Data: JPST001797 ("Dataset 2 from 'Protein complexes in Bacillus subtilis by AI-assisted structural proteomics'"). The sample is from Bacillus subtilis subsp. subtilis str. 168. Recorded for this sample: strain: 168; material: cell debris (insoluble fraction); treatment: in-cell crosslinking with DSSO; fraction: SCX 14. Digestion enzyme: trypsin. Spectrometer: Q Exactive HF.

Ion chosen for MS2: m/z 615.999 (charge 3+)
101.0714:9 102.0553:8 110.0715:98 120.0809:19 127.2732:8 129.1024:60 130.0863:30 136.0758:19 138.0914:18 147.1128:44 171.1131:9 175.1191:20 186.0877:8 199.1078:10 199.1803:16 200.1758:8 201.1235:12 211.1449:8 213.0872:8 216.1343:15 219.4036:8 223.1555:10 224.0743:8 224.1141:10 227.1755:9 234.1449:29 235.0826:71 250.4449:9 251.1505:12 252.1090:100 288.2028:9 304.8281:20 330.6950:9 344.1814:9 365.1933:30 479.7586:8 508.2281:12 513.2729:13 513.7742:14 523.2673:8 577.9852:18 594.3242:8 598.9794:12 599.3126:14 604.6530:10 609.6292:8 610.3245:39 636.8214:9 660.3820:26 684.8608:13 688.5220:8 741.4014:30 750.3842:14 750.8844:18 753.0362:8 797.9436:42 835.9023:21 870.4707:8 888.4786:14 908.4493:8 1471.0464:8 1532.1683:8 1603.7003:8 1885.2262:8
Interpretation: NHILETLHEQGINISK
Assignment confidence: 0.99
Mods: none
Explained intensity: 70%
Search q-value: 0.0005
Source protein: Probable butyrate kinase (buk, P54532)
Residues: 58-73
Observed mass: 1844.975 Da
Order not shown by the fragments: E5-L7, E9-G11, I12-N13
Matched peaks:
m/z 252.1090: b2+
m/z 110.0715: imm H
m/z 235.0826: b2-NH3+
m/z 129.1024: y1-H2O+
m/z 147.1128: y1+
m/z 797.9436: y14++
m/z 610.3245: parent-NH3+++
m/z 130.0863: y1-NH3+
m/z 741.4014: y13++
m/z 365.1933: b3+
m/z 234.1449: y2+
m/z 577.9852: y15+++
m/z 750.8844: b13++ isotope
m/z 199.1803: int(IL-CO)
m/z 216.1343: y2-H2O+
m/z 888.4786: y8+
m/z 513.7742: y9++ isotope
m/z 750.3842: b13++
m/z 513.2729: y9++
m/z 684.8608: y12++
m/z 201.1235: int(IS)
m/z 251.1505: int(HI)
m/z 224.1141: a2+
m/z 223.1555: int(HI-CO)
m/z 344.1814: int(LET)
m/z 636.8214: b11++
m/z 227.1755: int(IL)
m/z 171.1131: int(GI)
m/z 101.0714: imm Q
m/z 870.4707: y8-H2O+
m/z 479.7586: b8++
m/z 186.0877: int(QG)
m/z 102.0553: imm E